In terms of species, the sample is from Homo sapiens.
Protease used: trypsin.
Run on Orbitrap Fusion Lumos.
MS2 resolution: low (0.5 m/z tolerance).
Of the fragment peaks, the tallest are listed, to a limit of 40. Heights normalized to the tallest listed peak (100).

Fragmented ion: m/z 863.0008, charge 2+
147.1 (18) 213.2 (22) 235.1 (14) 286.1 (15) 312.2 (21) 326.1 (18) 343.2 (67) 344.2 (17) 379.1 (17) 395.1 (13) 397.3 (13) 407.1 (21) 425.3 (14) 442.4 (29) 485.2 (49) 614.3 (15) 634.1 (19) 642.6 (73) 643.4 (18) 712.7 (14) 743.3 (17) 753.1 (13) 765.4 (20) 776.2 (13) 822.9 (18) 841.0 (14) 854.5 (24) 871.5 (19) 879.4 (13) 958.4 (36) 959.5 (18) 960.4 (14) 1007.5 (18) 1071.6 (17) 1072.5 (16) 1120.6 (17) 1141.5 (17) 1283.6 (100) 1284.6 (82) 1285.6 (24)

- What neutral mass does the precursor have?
  1723.987 Da, from (m/z − 1.00728) × 2.

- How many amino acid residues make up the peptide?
  15 amino acid residues.

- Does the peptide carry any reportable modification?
  None to report.

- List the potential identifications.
  VYNDLLQNPLLVPVK
Estimated confidence: 99%

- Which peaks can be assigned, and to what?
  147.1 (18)[y1] 213.2 (22)[n/a] 235.1 (14)[a2] 286.1 (15)[n/a] 312.2 (21)[n/a] 326.1 (18)[y3-NH3] 343.2 (67)[y3] 344.2 (17)[n/a] 379.1 (17)[n/a] 395.1 (13)[n/a] 397.3 (13)[n/a] 407.1 (21)[n/a] 425.3 (14)[y4-NH3] 442.4 (29)[y4] 485.2 (49)[n/a] 614.3 (15)[n/a] 634.1 (19)[n/a] 642.6 (73)[n/a] 643.4 (18)[n/a] 712.7 (14)[n/a] 743.3 (17)[n/a] 753.1 (13)[n/a] 765.4 (20)[y7] 776.2 (13)[n/a] 822.9 (18)[n/a] 841.0 (14)[n/a] 854.5 (24)[n/a] 871.5 (19)[n/a] 879.4 (13)[y8] 958.4 (36)[n/a] 959.5 (18)[n/a] 960.4 (14)[n/a] 1007.5 (18)[y9] 1071.6 (17)[n/a] 1072.5 (16)[n/a] 1120.6 (17)[y10] 1141.5 (17)[n/a] 1283.6 (100)[b11] 1284.6 (82)[b11 isotope] 1285.6 (24)[n/a]

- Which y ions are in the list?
  y1, y3, y4, y7, y8, y9 and y10.

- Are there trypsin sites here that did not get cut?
  There are none.